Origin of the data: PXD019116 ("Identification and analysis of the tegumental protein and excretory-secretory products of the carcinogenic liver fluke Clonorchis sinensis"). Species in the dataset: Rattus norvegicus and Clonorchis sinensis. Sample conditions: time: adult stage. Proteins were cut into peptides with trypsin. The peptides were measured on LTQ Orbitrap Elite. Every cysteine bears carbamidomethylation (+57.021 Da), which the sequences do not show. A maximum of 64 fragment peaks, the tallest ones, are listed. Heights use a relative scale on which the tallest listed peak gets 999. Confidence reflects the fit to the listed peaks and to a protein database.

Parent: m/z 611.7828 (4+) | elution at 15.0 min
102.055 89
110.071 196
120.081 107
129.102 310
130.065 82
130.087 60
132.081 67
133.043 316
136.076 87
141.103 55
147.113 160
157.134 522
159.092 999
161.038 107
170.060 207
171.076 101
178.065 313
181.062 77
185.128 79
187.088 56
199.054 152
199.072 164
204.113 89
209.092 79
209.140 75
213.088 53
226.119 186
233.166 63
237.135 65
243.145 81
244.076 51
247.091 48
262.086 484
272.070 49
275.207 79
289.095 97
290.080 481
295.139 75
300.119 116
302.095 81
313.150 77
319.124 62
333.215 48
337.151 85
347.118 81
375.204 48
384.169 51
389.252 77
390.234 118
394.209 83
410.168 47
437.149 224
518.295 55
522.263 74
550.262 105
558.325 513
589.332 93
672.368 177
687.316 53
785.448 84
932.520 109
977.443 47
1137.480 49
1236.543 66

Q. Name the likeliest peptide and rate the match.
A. AIWCQPDSIHVCDGSEAENKK
Assignment confidence: 99%

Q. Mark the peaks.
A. 102.055 Imm-E; 110.071 Imm-H; 129.102 y1-H2O; 130.087 y1-NH3; 133.043 Imm-C(cam); 147.113 y1; 157.134 a2; 159.092 Imm-W; 185.128 b2; 275.207 y2; 300.119 int(PDS); 389.252 y3; 518.295 y4; 550.262 int(PDSIH); 589.332 y5; 687.316 y12^2+; 977.443 y9; 1137.480 y10; 1236.543 y11

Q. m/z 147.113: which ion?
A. The ion y1 accounts for m/z 147.113: the last residue (K), charge 1+.

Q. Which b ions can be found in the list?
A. b2.